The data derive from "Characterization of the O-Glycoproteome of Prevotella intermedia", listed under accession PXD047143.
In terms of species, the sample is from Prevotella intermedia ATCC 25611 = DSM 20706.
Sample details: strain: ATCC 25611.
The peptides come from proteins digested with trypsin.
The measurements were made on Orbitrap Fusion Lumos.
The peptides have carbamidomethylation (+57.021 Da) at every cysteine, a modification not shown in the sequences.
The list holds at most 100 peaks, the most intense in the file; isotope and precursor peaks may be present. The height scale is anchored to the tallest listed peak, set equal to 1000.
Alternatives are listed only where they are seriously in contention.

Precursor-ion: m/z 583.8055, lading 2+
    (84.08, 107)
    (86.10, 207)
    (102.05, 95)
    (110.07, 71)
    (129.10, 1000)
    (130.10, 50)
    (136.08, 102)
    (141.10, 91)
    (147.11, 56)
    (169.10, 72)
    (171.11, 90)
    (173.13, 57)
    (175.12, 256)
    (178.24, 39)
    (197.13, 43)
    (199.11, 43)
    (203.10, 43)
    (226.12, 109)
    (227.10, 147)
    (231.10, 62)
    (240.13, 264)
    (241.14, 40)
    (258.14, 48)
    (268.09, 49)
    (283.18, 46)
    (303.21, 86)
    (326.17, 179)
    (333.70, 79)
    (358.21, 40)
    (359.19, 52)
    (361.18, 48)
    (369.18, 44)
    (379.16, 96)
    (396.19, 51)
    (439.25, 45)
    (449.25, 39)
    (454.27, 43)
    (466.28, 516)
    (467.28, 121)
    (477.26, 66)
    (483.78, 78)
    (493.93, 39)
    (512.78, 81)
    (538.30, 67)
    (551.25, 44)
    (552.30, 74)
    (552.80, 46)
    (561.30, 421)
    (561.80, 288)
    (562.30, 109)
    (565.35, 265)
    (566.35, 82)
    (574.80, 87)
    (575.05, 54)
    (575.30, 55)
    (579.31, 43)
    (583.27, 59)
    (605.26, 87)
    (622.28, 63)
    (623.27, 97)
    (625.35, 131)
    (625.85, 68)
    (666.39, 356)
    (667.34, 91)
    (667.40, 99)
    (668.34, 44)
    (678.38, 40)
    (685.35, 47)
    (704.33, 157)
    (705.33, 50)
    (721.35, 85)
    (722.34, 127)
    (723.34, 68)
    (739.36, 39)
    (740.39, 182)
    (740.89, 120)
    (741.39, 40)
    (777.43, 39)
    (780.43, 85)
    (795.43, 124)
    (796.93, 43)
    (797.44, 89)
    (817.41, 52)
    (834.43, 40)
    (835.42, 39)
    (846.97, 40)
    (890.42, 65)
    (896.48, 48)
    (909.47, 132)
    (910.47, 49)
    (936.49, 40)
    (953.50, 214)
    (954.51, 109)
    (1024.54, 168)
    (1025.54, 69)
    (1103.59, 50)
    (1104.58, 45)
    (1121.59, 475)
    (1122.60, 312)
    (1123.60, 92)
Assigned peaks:
175.12 → y1+ +R
538.30 → y4+ +SLY
667.34 → y5+ +E
780.43 → y6+ +I
909.47 → y7+ +E
258.14 → b2+ +EK
240.13 → b2-H2O+
369.18 → b3-H2O+
102.05 → a1+
359.19 → a3+
574.80 → prec-H2O++
84.08 → imm(K-NH3)
86.10 → imm(L/I)
136.08 → imm(Y)
241.14 → b2-H2O+ iso1
575.30 → prec-H2O++ iso1
668.34 → y5+ iso1
910.47 → y7+ iso1
Best candidate: EKEIESLYR
Confidence: secure, 98%
Could also be: none found
Modified residues: none; Mass error: -1.2 ppm; Intensity explained: 17%; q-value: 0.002